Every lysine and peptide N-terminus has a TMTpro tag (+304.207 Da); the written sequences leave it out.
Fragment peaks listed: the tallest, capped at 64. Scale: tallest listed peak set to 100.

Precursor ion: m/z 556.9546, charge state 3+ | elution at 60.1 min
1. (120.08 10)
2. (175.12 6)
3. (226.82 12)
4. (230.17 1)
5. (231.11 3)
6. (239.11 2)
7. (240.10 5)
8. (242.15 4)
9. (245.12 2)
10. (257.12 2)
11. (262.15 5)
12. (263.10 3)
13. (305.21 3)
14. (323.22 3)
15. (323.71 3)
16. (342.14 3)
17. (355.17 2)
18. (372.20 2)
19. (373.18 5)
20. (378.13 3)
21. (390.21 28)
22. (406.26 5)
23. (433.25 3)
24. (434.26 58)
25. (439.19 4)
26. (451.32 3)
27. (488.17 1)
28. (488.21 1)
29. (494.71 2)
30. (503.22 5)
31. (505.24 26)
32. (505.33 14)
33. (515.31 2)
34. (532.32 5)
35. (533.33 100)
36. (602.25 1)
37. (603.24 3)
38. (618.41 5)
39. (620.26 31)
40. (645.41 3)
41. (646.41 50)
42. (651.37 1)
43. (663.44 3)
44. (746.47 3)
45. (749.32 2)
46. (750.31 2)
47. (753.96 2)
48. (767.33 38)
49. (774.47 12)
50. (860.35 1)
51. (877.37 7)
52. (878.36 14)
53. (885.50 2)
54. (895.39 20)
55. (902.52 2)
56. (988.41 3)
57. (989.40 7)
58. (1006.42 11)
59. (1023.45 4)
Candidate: EVLQQFDDQSR
Match confidence: 0.99
Formula: C65[13C]7H114N18[15N]2O25 | Theoretical neutral mass: 1667.8440 Da | Explained intensity: 88% | Residues the ladder does not order: none
Fragment matches:
1. (120.08 10) imm F
2. (175.12 6) y(1)
3. (226.82 12) n/a
4. (230.17 1) n/a
5. (231.11 3) n/a
6. (239.11 2) n/a
7. (240.10 5) n/a
8. (242.15 4) LQ internal
9. (245.12 2) y(2)-NH3
10. (257.12 2) QQ internal
11. (262.15 5) y(2)
12. (263.10 3) FD internal
13. (305.21 3) whole tag
14. (323.22 3) n/a
15. (323.71 3) n/a
16. (342.14 3) n/a
17. (355.17 2) n/a
18. (372.20 2) y(3)-H2O
19. (373.18 5) y(3)-NH3
20. (378.13 3) FDD internal
21. (390.21 28) y(3)
22. (406.26 5) a(1)
23. (433.25 3) n/a
24. (434.26 58) b(1)
25. (439.19 4) y(7)-H2O^2+
26. (451.32 3) n/a
27. (488.17 1) n/a
28. (488.21 1) y(4)-NH3
29. (494.71 2) n/a
30. (503.22 5) y(8)-H2O^2+
31. (505.24 26) y(4)
32. (505.33 14) a(2)
33. (515.31 2) b(2)-H2O
34. (532.32 5) n/a
35. (533.33 100) b(2)
36. (602.25 1) y(5)-H2O
37. (603.24 3) y(5)-NH3
38. (618.41 5) a(3)
39. (620.26 31) y(5)
40. (645.41 3) n/a
41. (646.41 50) b(3)
42. (651.37 1) n/a
43. (663.44 3) n/a
44. (746.47 3) a(4)
45. (749.32 2) y(6)-H2O
46. (750.31 2) y(6)-NH3
47. (753.96 2) n/a
48. (767.33 38) y(6)
49. (774.47 12) b(4)
50. (860.35 1) n/a
51. (877.37 7) y(7)-H2O
52. (878.36 14) y(7)-NH3
53. (885.50 2) b(5)-NH3
54. (895.39 20) y(7)
55. (902.52 2) b(5)
56. (988.41 3) n/a
57. (989.40 7) n/a
58. (1006.42 11) y(8)-NH3
59. (1023.45 4) y(8)

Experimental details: Digestion protease: trypsin. What were the spectra measured on? Orbitrap Fusion Lumos.